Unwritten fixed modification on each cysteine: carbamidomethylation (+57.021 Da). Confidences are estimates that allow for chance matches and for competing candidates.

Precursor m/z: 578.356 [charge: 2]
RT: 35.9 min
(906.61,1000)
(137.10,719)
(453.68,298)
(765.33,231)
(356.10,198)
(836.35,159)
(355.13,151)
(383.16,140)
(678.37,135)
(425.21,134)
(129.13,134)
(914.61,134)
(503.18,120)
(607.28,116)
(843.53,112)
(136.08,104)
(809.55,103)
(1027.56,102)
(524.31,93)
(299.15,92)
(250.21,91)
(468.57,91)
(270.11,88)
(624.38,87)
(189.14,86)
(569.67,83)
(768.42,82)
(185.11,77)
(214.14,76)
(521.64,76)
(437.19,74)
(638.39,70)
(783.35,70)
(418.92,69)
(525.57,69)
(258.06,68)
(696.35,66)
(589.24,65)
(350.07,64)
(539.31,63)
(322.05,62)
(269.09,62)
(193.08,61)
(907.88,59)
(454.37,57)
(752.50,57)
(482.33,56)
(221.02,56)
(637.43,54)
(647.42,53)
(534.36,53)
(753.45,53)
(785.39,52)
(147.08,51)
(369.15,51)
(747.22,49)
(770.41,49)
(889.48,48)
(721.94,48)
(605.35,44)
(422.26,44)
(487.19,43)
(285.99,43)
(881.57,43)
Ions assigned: 906.61 [y9], 137.10 [y1-H2O], 453.68 [y9^2], 425.21 [y4], 809.55 [y8], 524.31 [y5], 250.21 [b2], 569.67 [p-H2O^2], 269.09 [y2], 752.50 [y7], 637.43 [y6], 770.41 [b8-H2O], 889.48 [y9-NH3]
Putative IDs:
#1 LK(+8)PGDLVGVNK(+8), 0.99
Modifications: a heavy SILAC label on K2 and a heavy SILAC label on K11
Cleavages seen: 7 of 10
Protein: 26S proteasome regulatory subunit 6A (PSMC3, P17980)
Species: Homo sapiens
Order not fixed by the main ion series: L1-K2, G8-V9, N10-K11

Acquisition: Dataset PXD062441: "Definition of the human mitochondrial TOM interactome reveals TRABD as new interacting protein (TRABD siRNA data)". Source organism: Homo sapiens. Proteins were digested with trypsin. The mass spectrometer used was Orbitrap Ascend, with HCD as the fragmentation method. Fragments were measured at unit resolution, so match them within 0.5 m/z.